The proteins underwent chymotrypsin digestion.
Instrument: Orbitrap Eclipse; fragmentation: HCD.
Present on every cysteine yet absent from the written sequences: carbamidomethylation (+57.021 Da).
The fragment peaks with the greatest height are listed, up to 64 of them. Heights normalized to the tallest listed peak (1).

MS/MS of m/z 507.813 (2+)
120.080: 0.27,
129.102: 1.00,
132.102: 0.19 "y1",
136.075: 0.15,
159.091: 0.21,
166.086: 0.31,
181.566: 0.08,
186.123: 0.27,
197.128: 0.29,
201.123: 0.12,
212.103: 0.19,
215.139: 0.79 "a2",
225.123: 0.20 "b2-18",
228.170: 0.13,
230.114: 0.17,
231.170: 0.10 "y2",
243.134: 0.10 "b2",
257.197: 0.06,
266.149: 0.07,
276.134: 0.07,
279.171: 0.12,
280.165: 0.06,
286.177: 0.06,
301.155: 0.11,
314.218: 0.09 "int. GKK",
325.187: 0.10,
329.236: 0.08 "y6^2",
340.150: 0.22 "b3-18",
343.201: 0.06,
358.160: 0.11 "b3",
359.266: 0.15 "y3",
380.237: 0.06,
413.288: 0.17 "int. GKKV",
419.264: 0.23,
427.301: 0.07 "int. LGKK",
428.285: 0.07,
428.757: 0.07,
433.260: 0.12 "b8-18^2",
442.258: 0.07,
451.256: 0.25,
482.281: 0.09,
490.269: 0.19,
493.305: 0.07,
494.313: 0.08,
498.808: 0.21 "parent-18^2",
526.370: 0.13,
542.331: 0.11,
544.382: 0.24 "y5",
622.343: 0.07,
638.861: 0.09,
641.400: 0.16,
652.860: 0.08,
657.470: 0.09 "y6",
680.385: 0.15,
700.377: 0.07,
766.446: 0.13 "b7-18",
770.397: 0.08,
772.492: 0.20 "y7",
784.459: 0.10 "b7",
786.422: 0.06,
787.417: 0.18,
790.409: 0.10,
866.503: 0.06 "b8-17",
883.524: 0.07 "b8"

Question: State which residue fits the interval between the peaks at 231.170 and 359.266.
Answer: They sit 128.096 apart, and that matches lysine (K) (residue mass 128.095).

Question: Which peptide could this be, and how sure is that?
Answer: ELDLGKKVL, 99%

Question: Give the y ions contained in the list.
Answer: y1, y2, y3, y5, y6 and y7.